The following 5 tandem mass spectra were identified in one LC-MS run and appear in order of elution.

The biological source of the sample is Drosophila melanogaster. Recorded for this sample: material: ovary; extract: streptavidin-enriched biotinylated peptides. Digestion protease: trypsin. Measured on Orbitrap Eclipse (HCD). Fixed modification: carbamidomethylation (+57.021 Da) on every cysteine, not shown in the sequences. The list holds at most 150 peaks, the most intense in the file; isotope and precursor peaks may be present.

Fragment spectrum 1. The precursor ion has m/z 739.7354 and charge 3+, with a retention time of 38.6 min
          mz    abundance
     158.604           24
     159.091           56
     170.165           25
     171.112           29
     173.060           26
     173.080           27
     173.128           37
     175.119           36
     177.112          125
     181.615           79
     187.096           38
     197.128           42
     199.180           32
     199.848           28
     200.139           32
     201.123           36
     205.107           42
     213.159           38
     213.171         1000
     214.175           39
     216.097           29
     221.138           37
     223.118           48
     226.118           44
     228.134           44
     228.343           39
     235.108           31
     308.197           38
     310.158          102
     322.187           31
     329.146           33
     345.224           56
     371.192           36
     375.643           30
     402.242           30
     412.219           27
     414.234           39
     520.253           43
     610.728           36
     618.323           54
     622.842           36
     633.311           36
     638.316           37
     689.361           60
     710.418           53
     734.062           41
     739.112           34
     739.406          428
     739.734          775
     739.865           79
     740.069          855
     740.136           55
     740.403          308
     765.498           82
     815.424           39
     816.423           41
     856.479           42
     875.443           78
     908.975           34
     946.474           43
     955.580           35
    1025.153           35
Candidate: LRALRLETGNFAWASEGVAR [high, 90%]
PTMs: none | Intensity explained: 41% | Backbone bonds with an ion: 7 of 19 | Precursor neutral mass: 2216.184 Da
Ion assignments:
- immonium W, 159.09
- y1, 175.12
- y3, 345.22
- y4, 402.24
- y6, 618.32
- y7, 689.36
- precursor-NH3^3, 734.06
- precursor^3, 739.73
- precursor^3 13C, 740.07
- precursor^3 13C2, 740.40
- y8, 875.44
- y9, 946.47

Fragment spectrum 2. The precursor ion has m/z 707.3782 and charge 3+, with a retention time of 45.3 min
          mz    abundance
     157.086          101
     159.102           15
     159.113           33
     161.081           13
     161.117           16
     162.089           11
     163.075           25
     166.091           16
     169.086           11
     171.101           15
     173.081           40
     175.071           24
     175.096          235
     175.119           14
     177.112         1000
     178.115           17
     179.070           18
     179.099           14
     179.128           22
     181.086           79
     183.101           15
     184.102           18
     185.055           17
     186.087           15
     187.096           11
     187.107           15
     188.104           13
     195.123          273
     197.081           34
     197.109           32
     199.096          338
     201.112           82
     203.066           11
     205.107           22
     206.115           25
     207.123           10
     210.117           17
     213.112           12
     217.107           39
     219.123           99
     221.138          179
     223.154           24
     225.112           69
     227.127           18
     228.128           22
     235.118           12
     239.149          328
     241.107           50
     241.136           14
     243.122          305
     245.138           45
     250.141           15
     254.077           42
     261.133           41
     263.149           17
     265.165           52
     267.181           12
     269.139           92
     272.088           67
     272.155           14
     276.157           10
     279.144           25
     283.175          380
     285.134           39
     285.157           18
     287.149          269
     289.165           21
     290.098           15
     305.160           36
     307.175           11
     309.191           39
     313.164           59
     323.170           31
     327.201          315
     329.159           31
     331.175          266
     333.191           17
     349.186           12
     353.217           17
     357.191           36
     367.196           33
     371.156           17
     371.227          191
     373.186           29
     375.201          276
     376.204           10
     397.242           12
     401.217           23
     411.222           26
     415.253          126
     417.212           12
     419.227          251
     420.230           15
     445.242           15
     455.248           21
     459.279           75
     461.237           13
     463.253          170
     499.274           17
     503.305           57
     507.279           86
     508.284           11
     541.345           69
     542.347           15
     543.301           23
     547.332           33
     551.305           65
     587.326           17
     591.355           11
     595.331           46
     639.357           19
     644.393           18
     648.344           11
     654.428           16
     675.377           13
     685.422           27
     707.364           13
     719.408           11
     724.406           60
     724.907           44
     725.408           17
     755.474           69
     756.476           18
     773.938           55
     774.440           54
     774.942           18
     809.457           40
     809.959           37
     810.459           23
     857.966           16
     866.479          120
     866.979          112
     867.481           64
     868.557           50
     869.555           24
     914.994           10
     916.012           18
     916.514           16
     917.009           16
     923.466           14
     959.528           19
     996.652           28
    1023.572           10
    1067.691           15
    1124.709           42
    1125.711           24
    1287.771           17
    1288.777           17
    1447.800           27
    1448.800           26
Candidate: DSSVNAVCYGAKITLPGVLR [high, 90%]
PTMs: only the fixed ones | Intensity explained: 15% | Backbone bonds with an ion: 15 of 19 | Precursor neutral mass: 2119.113 Da
Ion assignments:
- a2, 175.07
- y1, 175.12
- b2-H2O, 185.06
- b2, 203.07
- b3-H2O, 272.09
- b3, 290.10
- b4-H2O, 371.16
- y5, 541.35
- y5 13C, 542.35
- y12^2, 644.39
- y6, 654.43
- y13^2, 724.41
- y13^2 13C, 724.91
- y13^2 13C2, 725.41
- y7, 755.47
- y7 13C, 756.48
- y14^2, 773.94
- y14^2 13C, 774.44
- y14^2 13C2, 774.94
- y15^2, 809.46
- y15^2 13C, 809.96
- y15^2 13C2, 810.46
- y16-NH3^2, 857.97
- y16^2, 866.48
- y16^2 13C, 866.98
- y16^2 13C2, 867.48
- y8, 868.56
- y8 13C, 869.56
- y17^2, 916.01
- y17^2 13C, 916.51
- y17^2 13C2, 917.01
- y18^2, 959.53
- y9, 996.65
- y10, 1067.69
- y11, 1124.71
- y11 13C, 1125.71
- y12, 1287.77
- y12 13C, 1288.78
- y13, 1447.80
- y13 13C, 1448.80

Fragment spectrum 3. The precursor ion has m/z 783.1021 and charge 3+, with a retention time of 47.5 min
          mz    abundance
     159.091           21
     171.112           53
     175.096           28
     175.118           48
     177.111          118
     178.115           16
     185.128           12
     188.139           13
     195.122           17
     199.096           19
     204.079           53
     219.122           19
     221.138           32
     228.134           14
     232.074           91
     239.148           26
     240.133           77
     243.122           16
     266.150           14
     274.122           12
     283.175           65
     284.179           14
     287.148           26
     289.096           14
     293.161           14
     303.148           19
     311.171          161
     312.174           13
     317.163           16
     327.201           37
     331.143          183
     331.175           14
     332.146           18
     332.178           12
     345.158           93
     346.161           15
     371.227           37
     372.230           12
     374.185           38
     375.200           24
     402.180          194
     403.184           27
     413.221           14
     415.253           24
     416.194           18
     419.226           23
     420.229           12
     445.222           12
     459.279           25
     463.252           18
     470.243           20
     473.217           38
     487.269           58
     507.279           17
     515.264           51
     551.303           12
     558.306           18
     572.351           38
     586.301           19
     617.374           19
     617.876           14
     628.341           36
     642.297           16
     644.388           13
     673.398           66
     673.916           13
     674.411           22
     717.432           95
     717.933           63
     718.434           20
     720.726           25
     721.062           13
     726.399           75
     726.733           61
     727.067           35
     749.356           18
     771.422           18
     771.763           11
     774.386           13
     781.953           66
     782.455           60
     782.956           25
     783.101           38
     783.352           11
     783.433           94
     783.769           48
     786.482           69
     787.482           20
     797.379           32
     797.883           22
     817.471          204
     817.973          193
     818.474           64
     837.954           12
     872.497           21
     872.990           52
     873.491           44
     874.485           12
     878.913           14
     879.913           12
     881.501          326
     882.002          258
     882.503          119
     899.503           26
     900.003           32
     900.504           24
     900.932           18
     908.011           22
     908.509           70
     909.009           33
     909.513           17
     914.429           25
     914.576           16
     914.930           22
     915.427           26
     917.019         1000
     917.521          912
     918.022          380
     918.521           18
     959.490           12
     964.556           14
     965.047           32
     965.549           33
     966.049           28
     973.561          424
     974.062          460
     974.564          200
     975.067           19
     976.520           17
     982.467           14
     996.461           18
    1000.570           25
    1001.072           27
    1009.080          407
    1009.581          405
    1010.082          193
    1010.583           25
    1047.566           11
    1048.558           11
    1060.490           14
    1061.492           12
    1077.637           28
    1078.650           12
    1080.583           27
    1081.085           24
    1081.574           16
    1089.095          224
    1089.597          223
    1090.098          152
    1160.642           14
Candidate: GLCAIAQAESLRYKLTGGLAVR [very high, 99%]
PTMs: only the fixed ones | Intensity explained: 82% | Backbone bonds with an ion: 15 of 21 | Precursor neutral mass: 2346.284 Da
Ion assignments:
- b2, 171.11
- y1, 175.12
- internal AI, 185.13
- internal CA-CO, 204.08
- internal GGL, 228.13
- internal CA, 232.07
- internal LC, 274.12
- a3, 303.15
- b3, 331.14
- b3 13C, 332.15
- internal LCA, 345.16
- internal LCA 13C, 346.16
- a4, 374.19
- b4, 402.18
- b4 13C, 403.18
- internal CAIA, 416.19
- a5, 487.27
- b5, 515.26
- a6, 558.31
- y6, 572.35
- b6, 586.30
- y11^2, 617.37
- y11^2 13C, 617.88
- y7, 673.40
- y12^2, 673.92
- y13^2, 717.43
- y13^2 13C, 717.93
- y13^2 13C2, 718.43
- y20^3, 726.40
- y20^3 13C, 726.73
- y20^3 13C2, 727.07
- precursor^3, 783.10
- precursor^3 13C, 783.43
- precursor^3 13C2, 783.77
- y8, 786.48
- y8 13C, 787.48
- y15^2, 817.47
- y15^2 13C, 817.97
- y15^2 13C2, 818.47
- b15^2, 837.95
- y16-H2O^2, 872.50
- y16-NH3^2, 872.99
- y16-NH3^2 13C, 873.49
- y16^2, 881.50
- y16^2 13C, 882.00
- y16^2 13C2, 882.50
- y17-H2O^2, 908.01
- y17-NH3^2, 908.51
- y17-NH3^2 13C, 909.01
- y17-NH3^2 13C2, 909.51
- y9, 914.58
- y17^2, 917.02
- y17^2 13C, 917.52
- y17^2 13C2, 918.02
- y17^2 13C3, 918.52
- y18-H2O^2, 964.56
- y18-NH3^2, 965.05
- y18-NH3^2 13C, 965.55
- y18-NH3^2 13C2, 966.05
- y18^2, 973.56
- y18^2 13C, 974.06
- y18^2 13C2, 974.56
- y18^2 13C3, 975.07
- y19-NH3^2, 1000.57
- y19-NH3^2 13C, 1001.07
- y19^2, 1009.08
- y19^2 13C, 1009.58
- y19^2 13C2, 1010.08
- y19^2 13C3, 1010.58
- y10, 1077.64
- y10 13C, 1078.65
- y20-NH3^2, 1080.58
- y20-NH3^2 13C, 1081.09
- y20^2, 1089.10
- y20^2 13C, 1089.60
- y20^2 13C2, 1090.10

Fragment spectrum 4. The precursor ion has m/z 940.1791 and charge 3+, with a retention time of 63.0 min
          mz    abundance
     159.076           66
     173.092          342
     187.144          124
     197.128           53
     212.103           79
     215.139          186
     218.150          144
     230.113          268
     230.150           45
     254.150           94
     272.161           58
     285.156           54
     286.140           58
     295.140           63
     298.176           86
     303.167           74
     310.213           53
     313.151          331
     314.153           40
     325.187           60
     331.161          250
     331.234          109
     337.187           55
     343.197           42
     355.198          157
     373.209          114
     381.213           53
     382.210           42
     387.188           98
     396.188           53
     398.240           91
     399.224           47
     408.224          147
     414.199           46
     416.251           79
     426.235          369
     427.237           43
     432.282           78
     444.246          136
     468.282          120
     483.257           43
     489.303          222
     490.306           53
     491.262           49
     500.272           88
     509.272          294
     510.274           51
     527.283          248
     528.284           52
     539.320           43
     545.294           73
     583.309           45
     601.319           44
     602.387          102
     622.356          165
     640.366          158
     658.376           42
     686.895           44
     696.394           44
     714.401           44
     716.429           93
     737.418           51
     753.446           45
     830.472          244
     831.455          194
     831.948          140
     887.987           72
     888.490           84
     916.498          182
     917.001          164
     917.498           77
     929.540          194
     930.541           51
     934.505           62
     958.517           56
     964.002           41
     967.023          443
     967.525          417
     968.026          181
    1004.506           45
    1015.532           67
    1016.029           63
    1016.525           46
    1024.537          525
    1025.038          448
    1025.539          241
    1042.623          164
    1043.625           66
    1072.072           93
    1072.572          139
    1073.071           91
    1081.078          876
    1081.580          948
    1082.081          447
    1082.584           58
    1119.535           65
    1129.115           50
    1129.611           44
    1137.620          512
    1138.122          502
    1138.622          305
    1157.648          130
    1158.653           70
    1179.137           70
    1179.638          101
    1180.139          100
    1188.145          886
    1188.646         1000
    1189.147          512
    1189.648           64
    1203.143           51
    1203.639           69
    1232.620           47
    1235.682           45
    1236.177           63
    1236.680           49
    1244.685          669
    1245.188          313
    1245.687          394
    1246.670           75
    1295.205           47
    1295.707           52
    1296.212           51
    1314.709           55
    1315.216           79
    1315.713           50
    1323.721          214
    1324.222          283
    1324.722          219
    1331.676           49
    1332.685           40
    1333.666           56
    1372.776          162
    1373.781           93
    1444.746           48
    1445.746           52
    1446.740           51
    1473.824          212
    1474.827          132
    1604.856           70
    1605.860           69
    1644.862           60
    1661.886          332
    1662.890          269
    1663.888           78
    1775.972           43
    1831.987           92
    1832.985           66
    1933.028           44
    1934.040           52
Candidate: TAGTLTIIDTGIGMTKSDLVNNLGTIAK [very high, 99%]
PTMs: none | Intensity explained: 85% | Backbone bonds with an ion: 25 of 27 | Precursor neutral mass: 2817.515 Da
Ion assignments:
- internal GT, 159.08
- b2, 173.09
- internal TL-CO, 187.14
- internal TL-H2O, 197.13
- b3-H2O, 212.10
- internal TL, 215.14
- y2, 218.15
- b3, 230.11
- internal TK, 230.15
- internal GTL-H2O, 254.15
- internal GTL, 272.16
- internal NLG, 285.16
- a4, 303.17
- b4-H2O, 313.15
- b4-H2O 13C, 314.15
- b4, 331.16
- y3, 331.23
- internal AGTL, 343.20
- internal GTLT, 373.21
- internal IDTG, 387.19
- a5, 416.25
- b5-H2O, 426.24
- b5-H2O 13C, 427.24
- y4, 432.28
- b5, 444.25
- y5, 489.30
- y5 13C, 490.31
- b6-H2O, 527.28
- b6-H2O 13C, 528.28
- b6, 545.29
- y6, 602.39
- b7-H2O, 640.37
- b7, 658.38
- y13^2, 686.90
- y7, 716.43
- y14^2, 737.42
- b8-H2O, 753.45
- y8, 830.47
- y17^2, 887.99
- y17^2 13C, 888.49
- y18^2, 916.50
- y18^2 13C, 917.00
- y18^2 13C2, 917.50
- y9, 929.54
- y9 13C, 930.54
- precursor-NH3^3, 934.51
- y19-NH3^2, 958.52
- y19^2, 967.02
- y19^2 13C, 967.53
- y19^2 13C2, 968.03
- y20-H2O^2, 1015.53
- y20-H2O^2 13C, 1016.03
- y20-H2O^2 13C2, 1016.53
- y20^2, 1024.54
- y20^2 13C, 1025.04
- y20^2 13C2, 1025.54
- y10, 1042.62
- y10 13C, 1043.63
- y21-H2O^2, 1072.07
- y21-NH3^2, 1072.57
- y21-NH3^2 13C, 1073.07
- y21^2, 1081.08
- y21^2 13C, 1081.58
- y21^2 13C2, 1082.08
- y21^2 13C3, 1082.58
- y22^2, 1137.62
- y22^2 13C, 1138.12
- y22^2 13C2, 1138.62
- b12, 1157.65
- b12 13C, 1158.65
- y23-H2O^2, 1179.14
- y23-H2O^2 13C, 1179.64
- y23-H2O^2 13C2, 1180.14
- y23^2, 1188.15
- y23^2 13C, 1188.65
- y23^2 13C2, 1189.15
- y23^2 13C3, 1189.65
- y24-H2O^2, 1235.68
- y24-H2O^2 13C, 1236.18
- y24-H2O^2 13C2, 1236.68
- y12, 1244.69
- y12 13C, 1245.69
- y25^2, 1295.21
- y25^2 13C, 1295.71
- y25^2 13C2, 1296.21
- y26-H2O^2, 1314.71
- y26-H2O^2 13C, 1315.22
- y26-H2O^2 13C2, 1315.71
- y26^2, 1323.72
- y26^2 13C, 1324.22
- y26^2 13C2, 1324.72
- y13, 1372.78
- y13 13C, 1373.78
- y14, 1473.82
- y14 13C, 1474.83
- y15, 1604.86
- y15 13C, 1605.86
- b17-NH3, 1644.86
- b17, 1661.89
- b17 13C, 1662.89
- b17 13C2, 1663.89
- y18, 1831.99
- y18 13C, 1832.99
- y19, 1933.03
- y19 13C, 1934.04

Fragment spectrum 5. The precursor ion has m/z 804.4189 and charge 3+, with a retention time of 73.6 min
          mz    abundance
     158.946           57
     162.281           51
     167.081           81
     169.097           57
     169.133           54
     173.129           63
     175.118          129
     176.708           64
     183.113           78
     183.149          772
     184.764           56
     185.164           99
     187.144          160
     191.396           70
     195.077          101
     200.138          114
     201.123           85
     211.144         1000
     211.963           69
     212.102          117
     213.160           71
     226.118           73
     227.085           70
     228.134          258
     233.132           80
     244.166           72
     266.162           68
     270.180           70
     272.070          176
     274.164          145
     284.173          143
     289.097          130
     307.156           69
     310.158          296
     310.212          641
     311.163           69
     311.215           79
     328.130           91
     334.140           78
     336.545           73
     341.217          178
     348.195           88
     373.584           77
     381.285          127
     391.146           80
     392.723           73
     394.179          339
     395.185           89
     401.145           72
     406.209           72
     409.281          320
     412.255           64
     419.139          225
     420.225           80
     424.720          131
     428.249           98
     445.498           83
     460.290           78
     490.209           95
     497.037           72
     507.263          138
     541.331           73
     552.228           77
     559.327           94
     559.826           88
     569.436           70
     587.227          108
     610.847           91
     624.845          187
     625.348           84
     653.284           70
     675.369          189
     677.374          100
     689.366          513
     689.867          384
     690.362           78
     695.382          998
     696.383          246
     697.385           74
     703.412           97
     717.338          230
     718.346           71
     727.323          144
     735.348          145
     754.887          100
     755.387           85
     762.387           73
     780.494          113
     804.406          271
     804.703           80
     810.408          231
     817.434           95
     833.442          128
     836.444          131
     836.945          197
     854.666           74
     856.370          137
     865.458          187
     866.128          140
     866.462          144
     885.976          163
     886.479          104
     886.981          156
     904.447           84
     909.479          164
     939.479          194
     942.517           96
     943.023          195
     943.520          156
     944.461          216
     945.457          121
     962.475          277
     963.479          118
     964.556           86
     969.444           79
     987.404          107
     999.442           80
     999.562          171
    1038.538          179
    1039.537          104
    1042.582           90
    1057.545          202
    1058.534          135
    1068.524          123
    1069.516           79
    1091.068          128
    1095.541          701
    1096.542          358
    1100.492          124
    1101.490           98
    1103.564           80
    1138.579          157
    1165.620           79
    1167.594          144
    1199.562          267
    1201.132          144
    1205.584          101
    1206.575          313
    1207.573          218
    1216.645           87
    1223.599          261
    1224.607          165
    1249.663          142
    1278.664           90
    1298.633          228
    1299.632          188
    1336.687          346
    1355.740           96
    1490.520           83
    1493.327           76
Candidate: QCFVSILNIIQGEVDPSQVHK [very high, 99%]
PTMs: only the fixed ones | Intensity explained: 30% | Backbone bonds with an ion: 10 of 20 | Precursor neutral mass: 2410.235 Da
Ion assignments:
- y2-H2O, 266.16
- b2-NH3, 272.07
- y2, 284.17
- b2, 289.10
- internal ILN, 341.22
- y6^2, 348.20
- internal IIQG, 412.26
- b3-NH3, 419.14
- internal SILN, 428.25
- y6-H2O, 677.37
- y6, 695.38
- y6 13C, 696.38
- y6 13C2, 697.39
- b6-H2O, 717.34
- b6-H2O 13C, 718.35
- b6, 735.35
- y7, 810.41
- y8, 909.48
- b8-H2O, 944.46
- b8-H2O 13C, 945.46
- b8, 962.48
- b8 13C, 963.48
- b9-H2O, 1057.55
- b9-NH3, 1058.53
- y10, 1095.54
- y10 13C, 1096.54
- y11-H2O, 1205.58
- y11-NH3, 1206.58
- y11-NH3 13C, 1207.57
- y11, 1223.60
- y11 13C, 1224.61
- y12, 1336.69